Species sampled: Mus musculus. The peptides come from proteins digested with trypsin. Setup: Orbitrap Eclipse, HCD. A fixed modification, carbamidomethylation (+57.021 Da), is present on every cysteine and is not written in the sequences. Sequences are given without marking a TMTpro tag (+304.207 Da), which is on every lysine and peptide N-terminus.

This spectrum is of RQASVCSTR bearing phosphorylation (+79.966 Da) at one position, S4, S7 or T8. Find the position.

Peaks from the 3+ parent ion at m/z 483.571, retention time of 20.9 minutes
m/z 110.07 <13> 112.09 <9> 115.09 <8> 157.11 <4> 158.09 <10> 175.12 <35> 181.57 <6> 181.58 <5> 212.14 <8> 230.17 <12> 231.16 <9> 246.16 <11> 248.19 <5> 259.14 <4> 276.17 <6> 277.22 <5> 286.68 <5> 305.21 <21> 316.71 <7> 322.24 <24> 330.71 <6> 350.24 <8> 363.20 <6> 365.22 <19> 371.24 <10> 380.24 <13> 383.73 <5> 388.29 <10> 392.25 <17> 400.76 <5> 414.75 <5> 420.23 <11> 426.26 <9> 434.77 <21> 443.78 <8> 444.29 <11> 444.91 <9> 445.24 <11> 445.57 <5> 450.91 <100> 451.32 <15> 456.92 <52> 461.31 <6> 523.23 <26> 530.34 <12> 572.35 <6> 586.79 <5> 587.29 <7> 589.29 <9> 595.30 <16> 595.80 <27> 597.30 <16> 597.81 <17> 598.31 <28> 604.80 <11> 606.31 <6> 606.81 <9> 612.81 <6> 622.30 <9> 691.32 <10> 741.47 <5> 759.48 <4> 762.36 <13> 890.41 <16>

It sits on S4: RQAS[+79.9663]VCSTR. The modification must be on S4, not on S7, to fit y3 at 363.20, y4 at 523.23 and y5 at 622.30. Checked against y3 at 363.20, y4 at 523.23 and y5 at 622.30: S4 fits, no fit for T8.

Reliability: very strong, 99%
Fragment ions: 112.09 [immonium R-NH3], 157.11 [y1-H2O], 158.09 [y1-NH3], 175.12 [y1], 231.16 [b1++], 259.14 [y2-NH3], 276.17 [y2], 286.68 [b2-NH3++], 305.21 [whole tag], 330.71 [b3++], 363.20 [y3], 365.22 [b4-H3PO4++], 414.75 [b5-H3PO4++], 450.91 [p-H3PO4+++], 461.31 [b1], 523.23 [y4], 572.35 [b2-NH3], 622.30 [y5], 691.32 [y6-H3PO4], 762.36 [y7-H3PO4], 890.41 [y8-H3PO4]